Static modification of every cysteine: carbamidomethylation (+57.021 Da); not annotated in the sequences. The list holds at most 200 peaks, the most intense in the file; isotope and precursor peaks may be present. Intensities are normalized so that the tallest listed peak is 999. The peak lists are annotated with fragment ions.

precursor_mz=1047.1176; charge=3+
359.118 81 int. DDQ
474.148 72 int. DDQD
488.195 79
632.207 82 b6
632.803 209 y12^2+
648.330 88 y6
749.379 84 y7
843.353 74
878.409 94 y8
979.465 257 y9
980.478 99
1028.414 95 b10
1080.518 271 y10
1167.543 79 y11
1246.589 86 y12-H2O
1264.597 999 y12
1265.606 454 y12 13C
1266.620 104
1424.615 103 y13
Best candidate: SADDQDPIDALSGDLDSCPSTTETSQNTAK (90%)
Modifications: only the fixed ones
Elemental formula: C124H199N35O58S
Theoretical neutral mass: 3138.3419 Da
Precursor mass error: -3.5 ppm
Bonds covered: 10 of 29
Observed mass: 3138.331 Da

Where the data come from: Species in the dataset: Macaca mulatta and Rattus norvegicus. The peptides come from proteins digested with trypsin. Data acquired on Q Exactive.